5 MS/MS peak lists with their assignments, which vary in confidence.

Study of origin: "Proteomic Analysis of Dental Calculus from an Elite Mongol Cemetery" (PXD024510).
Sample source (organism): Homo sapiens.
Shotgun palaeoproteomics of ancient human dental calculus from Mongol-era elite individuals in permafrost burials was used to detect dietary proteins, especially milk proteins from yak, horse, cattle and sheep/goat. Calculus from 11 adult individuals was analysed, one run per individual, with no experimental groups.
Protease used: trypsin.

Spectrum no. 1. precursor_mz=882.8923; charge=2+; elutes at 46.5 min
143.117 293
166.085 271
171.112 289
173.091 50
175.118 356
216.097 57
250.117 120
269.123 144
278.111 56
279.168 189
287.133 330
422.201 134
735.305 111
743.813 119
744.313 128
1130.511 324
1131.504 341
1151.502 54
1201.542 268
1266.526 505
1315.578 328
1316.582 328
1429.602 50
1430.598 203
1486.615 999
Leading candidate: ATNYNAGDRSTDYGIF - 99%
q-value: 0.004
From protein: Lysozyme C (LYZ, P61626)
Location: 60-75
Cleavage: one end was not made by the enzyme
Residues whose order the peaks leave open: A1-T2, G7-T11
Fragment matches:
143.117 293 int GI-CO
166.085 271 y1
171.112 289 int GI
173.091 50 b2
175.118 356 ?
216.097 57 int TN
250.117 120 int NY-CO
269.123 144 b3-H2O
278.111 56 int NY
279.168 189 y2
287.133 330 b3
422.201 134 ?
735.305 111 b14-NH3++
743.813 119 b14++
744.313 128 b14++ iso1
1130.511 324 y10
1131.504 341 ?
1151.502 54 b11
1201.542 268 y11
1266.526 505 b12
1315.578 328 y12
1316.582 328 y12 iso1
1429.602 50 b13
1430.598 203 ?
1486.615 999 b14

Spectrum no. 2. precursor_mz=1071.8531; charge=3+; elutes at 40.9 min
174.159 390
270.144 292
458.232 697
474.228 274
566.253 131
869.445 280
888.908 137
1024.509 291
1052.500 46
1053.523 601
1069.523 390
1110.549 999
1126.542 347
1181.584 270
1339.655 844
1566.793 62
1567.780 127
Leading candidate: GPSGPP[Oxidation]GP[Oxidation]DGNKGEP[Oxidation]GVVGAVGTAGPSGPSGLPGER - 25% / GPSGP[Oxidation]P[Oxidation]GPDGNKGEP[Oxidation]GVVGAVGTAGPSGPSGLPGER - 5%
These differ only in where the modification sits.
Fragment matches, taking the likeliest candidate:
174.159 390 ?
270.144 292 int P[Oxidation]GV
458.232 697 y4
474.228 274 ?
566.253 131 b7
869.445 280 y9
888.908 137 ?
1024.509 291 ?
1052.500 46 b24++
1053.523 601 y11
1069.523 390 ?
1110.549 999 y12
1126.542 347 ?
1181.584 270 y13
1339.655 844 y15
1566.793 62 y18
1567.780 127 ?

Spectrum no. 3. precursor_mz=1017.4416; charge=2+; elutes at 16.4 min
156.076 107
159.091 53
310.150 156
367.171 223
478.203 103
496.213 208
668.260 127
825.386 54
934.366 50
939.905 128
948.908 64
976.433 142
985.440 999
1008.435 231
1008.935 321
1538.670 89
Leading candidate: LTWASHEKM[Oxidation]HEGDEGPGH - 85%
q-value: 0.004
From protein: Protein S100-A9 (S100A9, P06702)
Location: 86-103
Cleavage: one end was not made by the enzyme
Residues whose order the peaks leave open: L1-E7, K8-M9, H10-E11, G12-D13, P16-G17
Fragment matches:
156.076 107 y1
159.091 53 imm(W)
310.150 156 y3
367.171 223 y4
478.203 103 y5-H2O
496.213 208 y5
668.260 127 y7
825.386 54 b7
934.366 50 y9
939.905 128 b17++
948.908 64 ?
976.433 142 ?
985.440 999 p-CH4SO++
1008.435 231 p-H2O++
1008.935 321 p-NH3++
1538.670 89 b13

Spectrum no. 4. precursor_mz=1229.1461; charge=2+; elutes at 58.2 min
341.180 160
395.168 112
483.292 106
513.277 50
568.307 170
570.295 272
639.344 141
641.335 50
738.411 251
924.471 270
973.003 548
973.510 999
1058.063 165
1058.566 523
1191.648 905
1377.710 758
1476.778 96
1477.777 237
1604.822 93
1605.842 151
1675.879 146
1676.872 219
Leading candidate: GERGLP[Oxidation]GVAGAVGEP[Oxidation]GPLGIAGPP[Oxidation]GAR - 35%
Fragment matches:
341.180 160 int GLP[Oxidation]G
395.168 112 ?
483.292 106 ?
513.277 50 b5
568.307 170 ?
570.295 272 y6
639.344 141 ?
641.335 50 y7
738.411 251 ?
924.471 270 ?
973.003 548 b22++
973.510 999 b22++ iso1
1058.063 165 y24++
1058.566 523 ?
1191.648 905 y13
1377.710 758 y15
1476.778 96 y16
1477.777 237 ?
1604.822 93 y18
1605.842 151 ?
1675.879 146 y19
1676.872 219 y19 iso1

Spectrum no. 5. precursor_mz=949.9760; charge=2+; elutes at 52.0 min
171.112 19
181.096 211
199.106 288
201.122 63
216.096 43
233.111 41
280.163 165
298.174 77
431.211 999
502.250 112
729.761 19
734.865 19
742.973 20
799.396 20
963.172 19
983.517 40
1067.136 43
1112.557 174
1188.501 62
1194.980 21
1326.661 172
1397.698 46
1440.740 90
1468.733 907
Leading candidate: SQLGDRLNVEVDAAPTVD - 90%
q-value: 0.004
Cleavage: one end was not made by the enzyme
Residues whose order the peaks leave open: S1-Q2, L3-V9, V11-D12, P15-T16, V17-D18
Fragment matches:
171.112 19 int LG
181.096 211 int PT-H2O
199.106 288 int PT
201.122 63 int TV
216.096 43 b2
233.111 41 y2
280.163 165 int PTV-H2O
298.174 77 int PTV
431.211 999 y4
502.250 112 y5
729.761 19 ?
734.865 19 b14++
742.973 20 ?
799.396 20 ?
963.172 19 ?
983.517 40 b9
1067.136 43 ?
1112.557 174 b10
1188.501 62 ?
1194.980 21 ?
1326.661 172 b12
1397.698 46 b13
1440.740 90 a14
1468.733 907 b14